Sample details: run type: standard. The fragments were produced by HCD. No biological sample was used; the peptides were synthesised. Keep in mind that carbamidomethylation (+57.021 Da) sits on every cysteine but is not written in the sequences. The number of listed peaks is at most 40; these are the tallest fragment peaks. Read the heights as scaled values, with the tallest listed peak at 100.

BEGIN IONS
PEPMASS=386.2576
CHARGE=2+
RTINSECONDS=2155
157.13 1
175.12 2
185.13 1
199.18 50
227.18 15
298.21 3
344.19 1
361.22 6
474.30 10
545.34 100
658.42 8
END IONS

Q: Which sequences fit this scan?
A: LIALSVR - 99%

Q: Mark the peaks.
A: 175.12 (y1) | 361.22 (y3) | 474.30 (y4) | 545.34 (y5) | 658.42 (y6) | 227.18 (b2) | 298.21 (b3) | 344.19 (y3-NH3) | 199.18 (a2) | 157.13 (internal IA-CO) | 185.13 (internal IA)

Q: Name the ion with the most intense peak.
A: That's y5 at m/z 545.34, in other words the last 5 residues (ALSVR), charge 1+.